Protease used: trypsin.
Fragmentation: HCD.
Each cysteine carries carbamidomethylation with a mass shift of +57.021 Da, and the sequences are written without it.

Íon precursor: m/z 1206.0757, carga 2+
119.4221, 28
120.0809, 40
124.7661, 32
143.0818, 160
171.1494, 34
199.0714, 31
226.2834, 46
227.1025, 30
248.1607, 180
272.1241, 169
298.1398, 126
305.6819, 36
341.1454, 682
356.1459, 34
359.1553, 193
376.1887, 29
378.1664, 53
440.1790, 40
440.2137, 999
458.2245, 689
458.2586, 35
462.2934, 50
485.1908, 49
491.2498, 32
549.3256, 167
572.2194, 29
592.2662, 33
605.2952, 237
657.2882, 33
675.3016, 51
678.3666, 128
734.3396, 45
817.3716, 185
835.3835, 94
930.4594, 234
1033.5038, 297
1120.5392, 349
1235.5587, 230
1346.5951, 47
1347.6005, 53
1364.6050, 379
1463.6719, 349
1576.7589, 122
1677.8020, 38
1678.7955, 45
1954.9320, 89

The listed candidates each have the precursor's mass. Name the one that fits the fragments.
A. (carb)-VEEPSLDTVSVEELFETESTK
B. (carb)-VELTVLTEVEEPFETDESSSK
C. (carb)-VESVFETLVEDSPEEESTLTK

It is C, (carb)-VESVFETLVEDSPEEESTLTK. Compare the matched b and y ions: 3 for A, 2 for B and 18 for C.

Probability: 90%
Assigned peaks: 248.1607: y2 | 462.2934: y4 | 549.3256: y5 | 678.3666: y6 | 1033.5038: y9 | 1120.5392: y10 | 1235.5587: y11 | 1364.6050: y12 | 1463.6719: y13 | 1576.7589: y14 | 1677.8020: y15 | 143.0818: b1 | 272.1241: b2 | 359.1553: b3 | 458.2245: b4 | 605.2952: b5 | 734.3396: b6 | 835.3835: b7 | 1346.5951: y12-H2O | 341.1454: b3-H2O | 440.2137: b4-H2O | 817.3716: b7-H2O | 930.4594: b8-H2O | 227.1025: internal-PE | 356.1459: internal-PEE | 376.1887: internal-VFE | 378.1664: internal-FET | 485.1908: internal-PEEE | 491.2498: internal-FETL | 572.2194: internal-PEEES | 120.0809: immonium F | 1347.6005: y12-H2O iso1 | 1678.7955: y15 iso1